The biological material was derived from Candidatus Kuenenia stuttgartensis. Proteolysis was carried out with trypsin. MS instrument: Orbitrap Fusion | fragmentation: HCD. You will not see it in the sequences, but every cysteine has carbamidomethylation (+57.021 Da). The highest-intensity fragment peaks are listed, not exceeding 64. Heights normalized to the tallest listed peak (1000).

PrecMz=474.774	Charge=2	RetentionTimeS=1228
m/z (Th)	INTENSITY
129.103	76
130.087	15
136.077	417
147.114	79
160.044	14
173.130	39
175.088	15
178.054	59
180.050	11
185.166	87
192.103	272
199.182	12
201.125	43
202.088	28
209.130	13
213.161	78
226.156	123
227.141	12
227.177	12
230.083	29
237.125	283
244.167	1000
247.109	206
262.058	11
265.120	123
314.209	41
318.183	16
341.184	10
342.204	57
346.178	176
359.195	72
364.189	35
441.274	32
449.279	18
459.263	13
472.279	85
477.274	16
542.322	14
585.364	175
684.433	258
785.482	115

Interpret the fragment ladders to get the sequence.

The neutral mass is 947.533 Da for the 2+ precursor at m/z 474.774.

y ions in order from the C-terminus, measured from water plus a proton (19.018):
y1 147.114: +128.096 = K
y2 244.167: +97.053 = P
y3 359.195: +115.028 = D
y4 472.279: +113.084 = L/I
y5 585.364: +113.085 = L/I
y6 684.433: +99.069 = V
y7 785.482: +101.049 = T
The gap from the last y ion to the whole peptide (MH+) is 163.06, which corresponds to Y

b series, N-terminal residue first, counted from a proton (1.007):
b2 265.120: +264.113 = a mass that would fit T + Y
b3 364.189: +99.069 = V
b4 477.274: +113.085 = L/I

The peptide assignment is YTVIIDPK, for which the calculated mass is 947.533 Da. These steps cannot tell L from I.

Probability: 99%
Fragment annotation: 244.167 -> y2 | 136.077 -> immonium Y | 237.125 -> a2 | 684.433 -> y6 | 247.109 -> b2-H2O | 346.178 -> b3-H2O | 585.364 -> y5 | 265.120 -> b2 | 226.156 -> y2-H2O | 785.482 -> y7 | 185.166 -> internal VI-CO | 472.279 -> y4 | 147.114 -> y1 | 213.161 -> internal VI | 129.103 -> y1-H2O | 359.195 -> y3 | 342.204 -> internal IID | 201.125 -> internal TV | 314.209 -> internal TVI | 173.130 -> internal TV-CO | 364.189 -> b3 | 441.274 -> internal VIID | 449.279 -> a4 | 477.274 -> b4 | 130.087 -> y1-NH3 | 459.263 -> b4-H2O | 199.182 -> internal II-CO | 227.177 -> internal II | 227.141 -> y2-NH3 | 341.184 -> y3-H2O